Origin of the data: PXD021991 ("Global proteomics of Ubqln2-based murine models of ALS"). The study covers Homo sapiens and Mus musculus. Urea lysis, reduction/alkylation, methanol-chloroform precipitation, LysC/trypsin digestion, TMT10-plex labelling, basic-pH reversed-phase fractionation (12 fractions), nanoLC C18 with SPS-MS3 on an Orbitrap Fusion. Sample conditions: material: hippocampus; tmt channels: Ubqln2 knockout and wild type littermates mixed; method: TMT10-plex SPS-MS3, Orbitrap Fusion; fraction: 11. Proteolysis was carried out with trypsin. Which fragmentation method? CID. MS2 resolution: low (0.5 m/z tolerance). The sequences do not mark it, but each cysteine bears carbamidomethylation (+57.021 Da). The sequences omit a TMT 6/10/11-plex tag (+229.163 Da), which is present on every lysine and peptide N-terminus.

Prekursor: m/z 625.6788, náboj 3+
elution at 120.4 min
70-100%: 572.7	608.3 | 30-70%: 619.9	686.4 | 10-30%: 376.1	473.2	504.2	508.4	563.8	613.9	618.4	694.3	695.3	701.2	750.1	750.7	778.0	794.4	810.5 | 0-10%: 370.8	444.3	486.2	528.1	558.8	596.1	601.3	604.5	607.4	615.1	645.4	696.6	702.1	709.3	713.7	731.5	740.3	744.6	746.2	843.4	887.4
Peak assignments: b4++ = 370.8, y1+ = 376.1, b5++ = 444.3, y2+ = 504.2, b6++ = 508.4, b7-H2O++ = 563.8, b7++ = 572.7, y3-NH3+ = 601.3, y3+ = 618.4, precursor-H2O+++ = 619.9, b9++ = 686.4, y4+ = 731.5, b4+ = 740.3, b10++ = 750.7, y5-NH3+ = 843.4, b5+ = 887.4
Proposed peptide: HMELFQELNQK, 99%
Formula: C78[13C]8H137N19[15N]2O23S
Monoisotopic mass: 1874.0126 Da
Precursor error: +1.1 ppm
Explained intensity: 50%
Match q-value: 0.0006
Measured neutral mass: 1874.015 Da